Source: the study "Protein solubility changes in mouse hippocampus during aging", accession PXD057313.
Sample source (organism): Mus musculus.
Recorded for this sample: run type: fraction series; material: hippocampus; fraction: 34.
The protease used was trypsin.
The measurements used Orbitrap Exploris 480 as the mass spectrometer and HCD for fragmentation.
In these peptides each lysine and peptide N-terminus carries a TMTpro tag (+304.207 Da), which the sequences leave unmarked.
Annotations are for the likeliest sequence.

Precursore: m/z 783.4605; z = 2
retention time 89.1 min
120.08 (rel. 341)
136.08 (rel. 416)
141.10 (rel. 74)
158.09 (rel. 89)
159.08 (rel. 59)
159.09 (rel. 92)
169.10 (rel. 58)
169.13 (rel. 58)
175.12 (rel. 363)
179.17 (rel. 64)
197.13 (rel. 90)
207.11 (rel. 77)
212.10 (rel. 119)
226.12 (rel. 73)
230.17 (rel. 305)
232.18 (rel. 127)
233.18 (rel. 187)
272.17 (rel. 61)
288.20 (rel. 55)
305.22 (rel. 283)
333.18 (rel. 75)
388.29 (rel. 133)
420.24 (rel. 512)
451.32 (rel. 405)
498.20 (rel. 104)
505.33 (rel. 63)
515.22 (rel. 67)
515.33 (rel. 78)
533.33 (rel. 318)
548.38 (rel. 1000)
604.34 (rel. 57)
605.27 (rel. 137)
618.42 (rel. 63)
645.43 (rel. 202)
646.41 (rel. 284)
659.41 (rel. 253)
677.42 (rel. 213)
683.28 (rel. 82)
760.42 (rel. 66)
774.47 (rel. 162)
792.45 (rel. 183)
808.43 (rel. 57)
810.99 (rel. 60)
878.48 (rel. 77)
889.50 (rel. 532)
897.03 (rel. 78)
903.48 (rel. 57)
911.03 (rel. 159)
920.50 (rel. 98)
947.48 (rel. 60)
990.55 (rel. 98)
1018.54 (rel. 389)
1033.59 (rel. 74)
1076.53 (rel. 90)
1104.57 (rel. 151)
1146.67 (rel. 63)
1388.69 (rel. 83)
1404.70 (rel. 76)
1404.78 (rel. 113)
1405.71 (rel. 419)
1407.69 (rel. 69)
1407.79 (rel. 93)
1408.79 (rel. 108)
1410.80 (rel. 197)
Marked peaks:
| m/z | ion |
|---|---|
| 451.32 | y1 +K |
| 548.38 | y2 +P |
| 677.42 | y3 +E |
| 792.45 | y4 +D |
| 920.50 | y5 +Q |
| 1033.59 | y6 +L |
| 1146.67 | y7 +L |
| 420.24 | b1 +D |
| 533.33 | b2 +L |
| 646.41 | b3 +L |
| 774.47 | b4 +Q |
| 889.50 | b5 +D |
| 1018.54 | b6 +E |
| 659.41 | y3-H2O |
| 903.48 | y5-NH3 |
| 505.33 | a2 |
| 618.42 | a3 |
| 990.55 | a6 |
| 305.22 | cleaved tag |
ID: DLLQDEPK
Conf.: firm
Elemental formula: C57[13C]14H118N12[15N]4O22
Monoisotopic mass: 1564.8958 Da
Intensity explained: 47%
From protein: Vacuolar protein sorting-associated protein 37D (Vps37d, Q810I0)
Position in protein: 29-36
Measured neutral mass: 1564.906 Da
Order not shown by the fragments: none